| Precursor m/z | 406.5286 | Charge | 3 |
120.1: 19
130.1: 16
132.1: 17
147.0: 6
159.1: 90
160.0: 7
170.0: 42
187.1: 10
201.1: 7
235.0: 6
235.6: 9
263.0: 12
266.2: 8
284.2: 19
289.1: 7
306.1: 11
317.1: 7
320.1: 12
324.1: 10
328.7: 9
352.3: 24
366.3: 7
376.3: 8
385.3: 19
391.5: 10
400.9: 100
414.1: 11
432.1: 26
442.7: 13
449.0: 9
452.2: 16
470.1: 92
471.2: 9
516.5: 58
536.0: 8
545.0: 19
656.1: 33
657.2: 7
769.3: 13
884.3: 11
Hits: {"WFDLWGEHK": "high, 99%"}
Chemical formula: C60H76N14O14
Calculated monoisotopic mass: 1216.5665 Da
Mass error: -2.1 ppm
Cleavages seen: 7 of 8
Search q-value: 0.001
Annotated peaks:
y1	147.0
y2	284.2
y4	470.1
y4++	235.6
y5	656.1
y5++	328.7
y6	769.3
y6++	385.3
y7	884.3
y7++	442.7
y8++	516.5
b3	449.0
b8++	536.0
y6-H2O++	376.3
a2	306.1
immonium F	120.1
immonium W	159.1
y4 isotope	471.2
y5 isotope	657.2

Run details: The digesting enzyme was trypsin. How were the spectra acquired? On Orbitrap Fusion Lumos, using HCD. Fragments were measured at unit resolution, so match them within 0.5 m/z.